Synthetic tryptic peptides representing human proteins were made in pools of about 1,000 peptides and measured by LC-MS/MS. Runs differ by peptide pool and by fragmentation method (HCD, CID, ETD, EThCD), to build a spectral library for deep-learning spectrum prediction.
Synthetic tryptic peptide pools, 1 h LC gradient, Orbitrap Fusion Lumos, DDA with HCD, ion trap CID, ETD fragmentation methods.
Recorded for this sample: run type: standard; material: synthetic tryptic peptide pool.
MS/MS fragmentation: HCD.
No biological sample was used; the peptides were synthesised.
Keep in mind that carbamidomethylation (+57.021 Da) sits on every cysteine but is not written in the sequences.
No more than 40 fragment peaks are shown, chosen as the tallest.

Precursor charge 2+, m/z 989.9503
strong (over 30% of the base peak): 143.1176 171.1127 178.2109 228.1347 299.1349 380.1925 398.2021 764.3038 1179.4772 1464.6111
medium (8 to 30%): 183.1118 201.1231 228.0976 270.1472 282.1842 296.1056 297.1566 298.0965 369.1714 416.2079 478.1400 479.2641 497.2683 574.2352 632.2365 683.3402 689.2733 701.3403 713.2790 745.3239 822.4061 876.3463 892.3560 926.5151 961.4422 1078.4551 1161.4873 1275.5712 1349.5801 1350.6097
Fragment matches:
ion	m/z
y6	764.3038
y7	892.3560
y8	1078.4551
y9	1179.4772
y11	1349.5801
y12	1464.6111
b2	171.1127
b3	228.1347
b5	416.2079
b8	701.3403
y9-H2O	1161.4873
b4-H2O	297.1566
b5-H2O	398.2021
b6-H2O	497.2683
b8-H2O	683.3402
a2	143.1176
int(TV-H2O)	183.1118
int(TV)	201.1231
int(HC)	298.0965
int(HCYI)	574.2352
Peptide: VAGSTVDAVTWQHCYIDG (99%)
Modified residues: only the fixed ones; Intensity explained: 62%; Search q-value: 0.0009; Neutral mass: 1977.886 Da